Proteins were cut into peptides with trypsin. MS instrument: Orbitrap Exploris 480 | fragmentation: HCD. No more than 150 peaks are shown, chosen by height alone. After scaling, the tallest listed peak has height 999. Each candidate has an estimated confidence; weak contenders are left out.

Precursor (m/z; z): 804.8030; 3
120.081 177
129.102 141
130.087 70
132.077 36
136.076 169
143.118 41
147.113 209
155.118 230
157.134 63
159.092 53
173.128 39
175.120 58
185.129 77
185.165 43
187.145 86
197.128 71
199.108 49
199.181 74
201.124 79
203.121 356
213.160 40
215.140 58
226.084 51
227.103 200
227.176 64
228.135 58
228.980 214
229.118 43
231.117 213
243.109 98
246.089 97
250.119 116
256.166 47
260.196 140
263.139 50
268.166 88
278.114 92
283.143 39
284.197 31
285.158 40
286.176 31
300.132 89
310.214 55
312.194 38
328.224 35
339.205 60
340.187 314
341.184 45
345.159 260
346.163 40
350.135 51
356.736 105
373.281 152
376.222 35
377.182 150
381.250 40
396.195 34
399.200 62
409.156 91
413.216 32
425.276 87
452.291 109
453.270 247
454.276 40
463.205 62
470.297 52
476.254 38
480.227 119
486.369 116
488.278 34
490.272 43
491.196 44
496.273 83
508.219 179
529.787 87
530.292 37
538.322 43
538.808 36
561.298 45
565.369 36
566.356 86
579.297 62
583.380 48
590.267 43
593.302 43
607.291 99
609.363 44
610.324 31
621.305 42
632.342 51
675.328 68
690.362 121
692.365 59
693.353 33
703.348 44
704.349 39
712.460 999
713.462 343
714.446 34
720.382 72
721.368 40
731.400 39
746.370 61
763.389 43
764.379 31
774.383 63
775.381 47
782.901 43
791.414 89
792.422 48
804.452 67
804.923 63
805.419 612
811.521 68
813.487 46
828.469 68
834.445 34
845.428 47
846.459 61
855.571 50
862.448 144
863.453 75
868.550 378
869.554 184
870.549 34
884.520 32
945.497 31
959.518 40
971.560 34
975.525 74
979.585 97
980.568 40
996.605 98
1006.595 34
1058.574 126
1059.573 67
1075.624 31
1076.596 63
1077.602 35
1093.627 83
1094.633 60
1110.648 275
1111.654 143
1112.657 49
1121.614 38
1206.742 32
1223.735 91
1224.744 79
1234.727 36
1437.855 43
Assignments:
ion	m/z
y1-H2O	129.102
y1-NH3	130.087
imm(Y)	136.076
y1	147.113
int. LA-CO	157.134
int. LA	185.129
int. VL-CO	185.165
y3^2	187.145
int. VP	197.128
int. PE-CO	199.108
int. LL-CO	199.181
a2	203.121
int. VL	213.160
int. LT	215.140
int. PE	227.103
int. LL	227.176
int. LN	228.135
b2	231.117
int. NQ	243.109
int. MN	246.089
int. NY-CO	250.119
int. LAA	256.166
y2	260.196
int. YV	263.139
int. ALT-H2O	268.166
int. NY	278.114
int. VLA	284.197
int. ALT	286.176
int. NQG	300.132
int. LTL-H2O	310.214
int. LTL	328.224
int. PEI	340.187
b3	345.159
b3 M+1	346.163
y6^2	356.736
y3	373.281
int. YVL	376.222
int. NYV	377.182
int. NQGV	399.200
int. MNY	409.156
int. LNQG	413.216
int. PEII	453.270
int. PEII M+1	454.276
a4	480.227
y4	486.369
b4-NH3	491.196
b4	508.219
int. PEIII	566.356
a5	579.297
b5-NH3	590.267
b5	607.291
b6-NH3	703.348
b6-NH3 M+1	704.349
y6	712.460
y6 M+1	713.462
b6	720.382
b7-NH3	774.383
b7-NH3 M+1	775.381
b7	791.414
b7 M+1	792.422
y7	811.521
b8-NH3	845.428
b8	862.448
b8 M+1	863.453
y8	868.550
y8 M+1	869.554
b9	975.525
y9-NH3	979.585
y9	996.605
b10-H2O	1058.574
b10-H2O M+1	1059.573
b10	1076.596
b10 M+1	1077.602
y10-NH3	1093.627
y10-NH3 M+1	1094.633
y10	1110.648
y10 M+1	1111.654
y10 M+2	1112.657
y11	1223.735
y11 M+1	1224.744
y13	1437.855
Candidate: VMNYVLAALTLLNQGVPEIIIK - 99%
Modified residues: none | Calculated mass: 2411.3862 Da | Precursor error: +0.4 ppm | Cleavages seen: 19 of 21 | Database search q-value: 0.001 | Precursor neutral mass: 2411.387 Da | Order not shown by the fragments: V1-M2, P17-E18